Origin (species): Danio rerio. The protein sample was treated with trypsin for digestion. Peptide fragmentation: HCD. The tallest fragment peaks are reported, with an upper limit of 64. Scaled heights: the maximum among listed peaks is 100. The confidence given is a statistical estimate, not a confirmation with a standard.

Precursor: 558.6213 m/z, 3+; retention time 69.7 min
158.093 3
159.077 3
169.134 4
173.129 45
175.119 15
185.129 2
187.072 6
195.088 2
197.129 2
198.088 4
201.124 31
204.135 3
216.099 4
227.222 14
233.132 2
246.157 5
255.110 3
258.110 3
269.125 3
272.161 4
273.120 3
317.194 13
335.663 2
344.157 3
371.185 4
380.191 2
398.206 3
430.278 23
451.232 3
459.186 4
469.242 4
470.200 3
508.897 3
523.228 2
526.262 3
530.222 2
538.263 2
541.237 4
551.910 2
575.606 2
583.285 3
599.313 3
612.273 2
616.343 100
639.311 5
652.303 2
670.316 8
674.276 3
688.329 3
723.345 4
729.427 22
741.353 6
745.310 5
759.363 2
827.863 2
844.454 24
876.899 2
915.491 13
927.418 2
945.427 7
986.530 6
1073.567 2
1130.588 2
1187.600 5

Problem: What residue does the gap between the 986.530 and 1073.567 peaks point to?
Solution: The two peaks differ by 87.037; this matches serine (S), residue mass 87.032.

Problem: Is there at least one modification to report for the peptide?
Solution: No, nothing to report.

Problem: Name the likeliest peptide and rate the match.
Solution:
1) SLAGSAGGSAADIGELAAR: 99%

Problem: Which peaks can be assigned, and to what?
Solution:
y1-17 158.093
internal SA 159.077
a2 173.129
y1 175.119
internal LA 185.129
internal AD 187.072
internal AGS-18 198.088
b2 201.124
internal AGS 216.099
y2 246.157
internal AAD 258.110
b3 272.161
internal GSAG 273.120
y3 317.194
b5-18 398.206
y4 430.278
b6-18 469.242
b7-18 526.262
b8-18 583.285
y6-17 599.313
y6 616.343
b9-18 670.316
b9 688.329
y7 729.427
b10-18 741.353
b10 759.363
y8 844.454
y9 915.491
b12-18 927.418
b12 945.427
y10 986.530
y11 1073.567
y12 1130.588
y13 1187.600

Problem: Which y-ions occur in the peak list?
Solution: y1, y2, y3, y4, y6, y7, y8, y9, y10, y11, y12 and y13.

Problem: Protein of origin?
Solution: Eukaryotic translation elongation factor 1 delta b (Guanine nucleotide exchange protein) isoform X2 (eef1db, A0A8M2B7V6), residues 339 to 357.